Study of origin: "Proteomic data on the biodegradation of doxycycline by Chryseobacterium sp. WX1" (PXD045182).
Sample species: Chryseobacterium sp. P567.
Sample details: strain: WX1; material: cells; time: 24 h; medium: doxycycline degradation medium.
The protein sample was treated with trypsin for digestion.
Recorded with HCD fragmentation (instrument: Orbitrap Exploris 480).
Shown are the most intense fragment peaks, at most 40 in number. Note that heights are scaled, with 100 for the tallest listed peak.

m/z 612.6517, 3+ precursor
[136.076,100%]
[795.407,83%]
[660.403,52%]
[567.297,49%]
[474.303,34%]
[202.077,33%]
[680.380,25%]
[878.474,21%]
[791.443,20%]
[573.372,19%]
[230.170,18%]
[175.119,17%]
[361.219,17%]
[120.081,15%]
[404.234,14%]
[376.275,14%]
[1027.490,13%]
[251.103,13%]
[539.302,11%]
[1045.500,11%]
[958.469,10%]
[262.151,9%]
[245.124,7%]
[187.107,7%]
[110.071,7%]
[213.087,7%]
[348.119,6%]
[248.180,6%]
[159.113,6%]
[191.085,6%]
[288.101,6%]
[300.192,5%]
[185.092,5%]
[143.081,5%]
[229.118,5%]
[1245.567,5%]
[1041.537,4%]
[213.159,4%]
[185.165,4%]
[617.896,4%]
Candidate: (+229.16)-SSYIDYSMSVIVSR
Probability correct: 99%
Modified residues: a TMT 6/10/11-plex tag on the N-terminus
Precursor error: -0.3 ppm
Bond coverage: 12 of 13
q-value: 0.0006
Measured neutral mass: 1834.933 Da
Marked peaks: imm. Y at 136.076; internal SV-CO at 159.113; y1 at 175.119; internal VI-CO at 185.165; internal SV at 187.107; internal VI at 213.159; internal ID at 229.118; intact tag at 230.170; y2-NH3 at 245.124; internal SY at 251.103; y2 at 262.151; internal SVI at 300.192; y3 at 361.219; b2 at 404.234; y4 at 474.303; a3 at 539.302; b3 at 567.297; y5 at 573.372; y6 at 660.403; b4 at 680.380; y7 at 791.443; b5 at 795.407; y8 at 878.474; b6 at 958.469; b7-H2O at 1027.490; y9 at 1041.537; b7 at 1045.500; b9-H2O at 1245.567